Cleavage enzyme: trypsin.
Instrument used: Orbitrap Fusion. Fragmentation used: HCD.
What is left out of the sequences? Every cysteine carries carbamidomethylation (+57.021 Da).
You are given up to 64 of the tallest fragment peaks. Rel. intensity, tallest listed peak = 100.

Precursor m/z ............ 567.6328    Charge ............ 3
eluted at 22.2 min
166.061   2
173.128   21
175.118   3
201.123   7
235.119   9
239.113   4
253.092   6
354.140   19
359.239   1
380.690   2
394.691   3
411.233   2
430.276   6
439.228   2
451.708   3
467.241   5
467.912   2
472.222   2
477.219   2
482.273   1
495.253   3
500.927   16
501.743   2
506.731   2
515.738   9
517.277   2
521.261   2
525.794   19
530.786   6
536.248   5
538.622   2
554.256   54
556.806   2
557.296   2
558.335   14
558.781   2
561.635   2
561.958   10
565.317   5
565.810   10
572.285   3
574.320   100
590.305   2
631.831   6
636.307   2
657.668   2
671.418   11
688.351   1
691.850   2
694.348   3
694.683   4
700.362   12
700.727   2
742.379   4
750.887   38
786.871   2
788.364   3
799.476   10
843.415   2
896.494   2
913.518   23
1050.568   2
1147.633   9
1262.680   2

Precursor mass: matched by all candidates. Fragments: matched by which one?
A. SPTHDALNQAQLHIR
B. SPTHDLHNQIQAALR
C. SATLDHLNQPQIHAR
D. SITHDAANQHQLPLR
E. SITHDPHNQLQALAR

Option E: SITHDPHNQLQALAR.

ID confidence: confident, 99%
Peak annotations: a2 at 173.128 | y1 at 175.118 | b2 at 201.123 | internal PH at 235.119 | internal TH at 239.113 | internal HD at 253.092 | internal THD at 354.140 | y3 at 359.239 | b7^2 at 394.691 | a4 at 411.233 | y4 at 430.276 | b4 at 439.228 | b8^2 at 451.708 | y12^3 at 467.241 | internal PHNQ at 477.219 | y13^3 at 500.927 | b9-18^2 at 506.731 | b9^2 at 515.738 | y9-17^2 at 517.277 | y9^2 at 525.794 | b5-18 at 536.248 | y14^3 at 538.622 | b5 at 554.256 | y5 at 558.335 | parent-17^3 at 561.958 | y10-17^2 at 565.810 | b10^2 at 572.285 | y10^2 at 574.320 | internal PHNQL at 590.305 | y11^2 at 631.831 | b11^2 at 636.307 | y6 at 671.418 | y12-17^2 at 691.850 | y12^2 at 700.362 | y13-17^2 at 742.379 | y13^2 at 750.887 | b7 at 788.364 | y7 at 799.476 | y8-17 at 896.494 | y8 at 913.518 | y9 at 1050.568 | y10 at 1147.633